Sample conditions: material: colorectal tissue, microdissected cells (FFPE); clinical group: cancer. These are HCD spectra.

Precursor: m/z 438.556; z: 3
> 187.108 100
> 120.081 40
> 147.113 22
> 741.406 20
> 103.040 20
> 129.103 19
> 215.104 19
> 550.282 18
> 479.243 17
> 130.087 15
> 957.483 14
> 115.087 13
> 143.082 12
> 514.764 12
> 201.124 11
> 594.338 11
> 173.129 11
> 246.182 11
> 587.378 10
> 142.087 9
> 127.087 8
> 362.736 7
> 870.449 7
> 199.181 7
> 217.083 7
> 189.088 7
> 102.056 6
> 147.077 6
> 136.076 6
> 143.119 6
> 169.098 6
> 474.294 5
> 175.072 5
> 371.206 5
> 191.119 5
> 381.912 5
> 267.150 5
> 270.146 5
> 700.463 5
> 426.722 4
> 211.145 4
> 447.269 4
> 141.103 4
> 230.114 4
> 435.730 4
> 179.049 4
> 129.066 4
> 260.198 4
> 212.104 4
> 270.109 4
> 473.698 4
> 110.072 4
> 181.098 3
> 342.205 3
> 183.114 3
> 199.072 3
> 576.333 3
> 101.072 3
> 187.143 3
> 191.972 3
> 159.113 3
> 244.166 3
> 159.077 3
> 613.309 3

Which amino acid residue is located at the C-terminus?
The residue is lysine (K).

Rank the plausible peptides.
DVAASEFFRSGK, 99%

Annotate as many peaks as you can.
102.056 → imm E
115.087 → AA-CO internal
120.081 → imm F
129.103 → y1-H2O
130.087 → y1-NH3
143.082 → AA internal
147.113 → y1
159.077 → AS internal
187.108 → a2
189.088 → SE-CO internal
199.072 → SE-H2O internal
212.104 → AAS-H2O internal
215.104 → b2
217.083 → SE internal
230.114 → AAS internal
371.206 → y6(2+)
426.722 → y7-H2O(2+)
435.730 → y7(2+)
447.269 → y4
479.243 → y8(2+)
514.764 → y9(2+)
550.282 → y10(2+)
576.333 → y5-H2O
594.338 → y5
741.406 → y6
870.449 → y7
957.483 → y8

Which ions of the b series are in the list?
b2.